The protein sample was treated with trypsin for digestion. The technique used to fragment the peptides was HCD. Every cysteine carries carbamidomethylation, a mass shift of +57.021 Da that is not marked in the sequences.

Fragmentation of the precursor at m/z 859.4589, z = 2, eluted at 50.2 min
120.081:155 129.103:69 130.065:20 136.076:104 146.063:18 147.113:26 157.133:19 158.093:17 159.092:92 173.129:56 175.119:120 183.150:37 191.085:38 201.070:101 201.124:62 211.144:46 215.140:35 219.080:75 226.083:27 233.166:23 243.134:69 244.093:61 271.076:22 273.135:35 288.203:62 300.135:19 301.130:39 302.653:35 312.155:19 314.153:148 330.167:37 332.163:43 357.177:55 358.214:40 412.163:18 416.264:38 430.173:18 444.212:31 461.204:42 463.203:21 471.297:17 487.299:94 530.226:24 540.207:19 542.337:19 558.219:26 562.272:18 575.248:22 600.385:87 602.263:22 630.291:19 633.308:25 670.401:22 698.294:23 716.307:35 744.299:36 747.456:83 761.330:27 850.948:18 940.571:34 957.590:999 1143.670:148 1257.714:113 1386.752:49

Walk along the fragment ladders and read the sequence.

With a charge of 2+, the precursor at m/z 859.4589 amounts to 1716.903 Da as a neutral molecule.

Series: y; read from: C-terminus; start: water plus a proton (19.018):
y1 175.119: +156.101 = R
y2 288.203: +113.084 = L/I
y3 416.264: +128.061 = Q
y4 487.299: +71.035 = A
y5 600.385: +113.086 = L/I
y6 747.456: +147.071 = F
y8 957.590: +210.134 = a gap that may be L/I + P (this step gives no order)
y9 1143.670: +186.080 = W
y10 1257.714: +114.044 = N
y11 1386.752: +129.038 = E
From the end of the y ladder to the whole peptide (MH+): 331.16 = residues left unassigned

Stepping through the b ions from the N-terminus, beginning from a proton (1.007):
b2 219.080: +218.073 = a gap that may be A + M(+15.99), or M + S (this step gives no order)
b3 332.163: +113.083 = L/I
b4 461.204: +129.041 = E
b5 575.248: +114.044 = N
b6 761.330: +186.082 = W

Reading, N- to C-terminus: {218.073}LENW{210.134}FLAQLR (unresolved stretches are given as masses). Each L may be isoleucine.

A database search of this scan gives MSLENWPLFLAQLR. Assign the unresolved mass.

MS accounts for the 218.073 gap (calc. 218.073).
PL accounts for the 210.134 gap (calc. 210.137).
Its calculated mass is 1716.902 Da, and the precursor gives 1716.903.

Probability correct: 99%
Annotated peaks: 120.081 [F immonium] | 158.093 [y1-NH3] | 159.092 [W immonium] | 173.129 [internal-SL-CO] | 175.119 [y1] | 183.150 [internal-PL-CO] | 191.085 [a2] | 201.070 [b2-H2O] | 201.124 [internal-SL] | 211.144 [internal-PL] | 215.140 [internal-LE-CO] | 219.080 [b2] | 226.083 [internal-EN-H2O] | 243.134 [internal-LE] | 244.093 [internal-EN] | 273.135 [internal-NW-CO] | 288.203 [y2] | 301.130 [internal-NW] | 312.155 [internal-SLE-H2O] | 314.153 [b3-H2O] | 330.167 [internal-SLE] | 332.163 [b3] | 357.177 [internal-LEN] | 358.214 [internal-PLF] | 412.163 [internal-ENW-H2O] | 416.264 [y3] | 430.173 [internal-ENW] | 444.212 [internal-SLEN] | 461.204 [b4] | 471.297 [internal-PLFL] | 487.299 [y4] | 542.337 [internal-PLFLA] | 558.219 [b5-NH3] | 575.248 [b5] | 600.385 [y5] | 744.299 [b6-NH3] | 747.456 [y6] | 761.330 [b6] | 850.948 [p-NH3(2+)] | 940.571 [y8-NH3] | 957.590 [y8] | 1143.670 [y9] | 1257.714 [y10] | 1386.752 [y11]